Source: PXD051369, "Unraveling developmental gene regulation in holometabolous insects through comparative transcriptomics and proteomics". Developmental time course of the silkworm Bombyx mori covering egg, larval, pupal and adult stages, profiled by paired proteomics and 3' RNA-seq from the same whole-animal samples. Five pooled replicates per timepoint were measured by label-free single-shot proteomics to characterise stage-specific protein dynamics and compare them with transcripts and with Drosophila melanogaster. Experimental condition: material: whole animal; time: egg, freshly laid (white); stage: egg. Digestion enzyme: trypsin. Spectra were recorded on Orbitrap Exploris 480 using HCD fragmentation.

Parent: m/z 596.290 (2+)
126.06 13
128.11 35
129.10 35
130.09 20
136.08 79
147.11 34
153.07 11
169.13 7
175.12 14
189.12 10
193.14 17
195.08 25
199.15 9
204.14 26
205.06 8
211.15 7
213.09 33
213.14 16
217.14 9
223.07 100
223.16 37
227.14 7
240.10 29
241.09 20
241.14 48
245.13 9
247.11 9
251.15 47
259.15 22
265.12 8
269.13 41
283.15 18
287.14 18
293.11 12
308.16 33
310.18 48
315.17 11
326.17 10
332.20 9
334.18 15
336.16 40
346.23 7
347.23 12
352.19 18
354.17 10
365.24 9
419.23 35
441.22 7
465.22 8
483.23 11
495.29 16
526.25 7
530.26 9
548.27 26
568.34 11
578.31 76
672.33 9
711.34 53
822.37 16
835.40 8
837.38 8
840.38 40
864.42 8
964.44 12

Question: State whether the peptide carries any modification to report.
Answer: Negative.

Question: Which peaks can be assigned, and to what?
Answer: y1 = 147.11, y2 = 310.18, y4 = 526.25, y7++ = 441.22, y1-H2O = 129.10, y1-NH3 = 130.09, y7-NH3 = 864.42, a2 = 283.15, imm(Y) = 136.08

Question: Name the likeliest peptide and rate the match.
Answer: YFQQVTDYK
Probability: 0.98